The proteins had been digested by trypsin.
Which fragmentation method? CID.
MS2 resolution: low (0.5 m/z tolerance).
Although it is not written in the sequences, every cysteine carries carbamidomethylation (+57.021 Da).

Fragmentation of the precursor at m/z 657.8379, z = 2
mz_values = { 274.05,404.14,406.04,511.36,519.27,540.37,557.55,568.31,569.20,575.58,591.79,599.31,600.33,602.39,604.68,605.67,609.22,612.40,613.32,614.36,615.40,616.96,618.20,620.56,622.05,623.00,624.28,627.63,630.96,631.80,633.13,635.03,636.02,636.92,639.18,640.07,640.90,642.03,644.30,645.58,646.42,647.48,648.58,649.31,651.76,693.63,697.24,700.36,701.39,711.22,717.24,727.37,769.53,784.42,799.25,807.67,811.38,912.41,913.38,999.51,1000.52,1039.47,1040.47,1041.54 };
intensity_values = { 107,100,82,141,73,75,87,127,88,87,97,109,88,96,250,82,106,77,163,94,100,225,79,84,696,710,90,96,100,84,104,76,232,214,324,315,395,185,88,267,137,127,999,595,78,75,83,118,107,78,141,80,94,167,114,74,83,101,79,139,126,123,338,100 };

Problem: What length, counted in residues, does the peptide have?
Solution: It contains 12 residues.

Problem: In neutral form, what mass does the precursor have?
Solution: Result 1313.661 Da; calc: (m/z − 1.00728) × 2.

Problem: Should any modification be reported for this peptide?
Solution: No, none.

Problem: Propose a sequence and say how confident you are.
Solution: {"AYESFLSLGATR": 0.95}

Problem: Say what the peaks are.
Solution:
404.14 y(4)
622.05 y(11)^2+
648.58 precursor-H2O^2+
700.36 y(7)-NH3
711.22 b(6)
717.24 y(7)
1039.47 b(10)

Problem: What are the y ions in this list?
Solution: y4, y7 and y11.

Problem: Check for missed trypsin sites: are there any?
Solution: Count: 0.